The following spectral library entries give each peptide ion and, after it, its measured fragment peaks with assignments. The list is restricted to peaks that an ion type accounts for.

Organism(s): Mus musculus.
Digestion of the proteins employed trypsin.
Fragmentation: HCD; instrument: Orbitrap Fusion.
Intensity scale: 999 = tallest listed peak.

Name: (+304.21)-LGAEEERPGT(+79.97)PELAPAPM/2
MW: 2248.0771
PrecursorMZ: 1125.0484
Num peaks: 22
169.097 111 internal-AP
247.111 999 y2
305.216 96 tag ion
415.201 224 y4
418.298 210 b1
486.239 114 y5
663.853 727 b10-98^2
675.406 101 b4
776.896 106 b12-98^2
825.422 109 y8
833.440 95 b13-98^2
868.964 354 b14-98^2
882.435 94 b13^2
917.488 119 b15-98^2
917.966 130 b14^2
953.007 328 b16-98^2
1001.998 93 b16^2
1076.061 923 parent-98^2
1089.589 147 b7
1326.702 613 b10-98
1733.838 94 y17-98
1736.910 151 b14-98
ID confidence: 0.99

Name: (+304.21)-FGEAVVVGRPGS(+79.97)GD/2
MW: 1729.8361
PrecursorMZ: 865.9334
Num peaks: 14
414.163 78 y5-98
452.285 69 b1
512.140 34 y5
610.360 88 b9^2
627.285 49 y7-98
638.348 45 b3
709.386 39 b4
721.911 91 b12-98^2
808.450 108 b5
816.937 999 parent-98^2
907.522 82 b6
995.526 43 y11-98
1006.589 39 b7
1181.594 54 y13-98
ID confidence: 0.99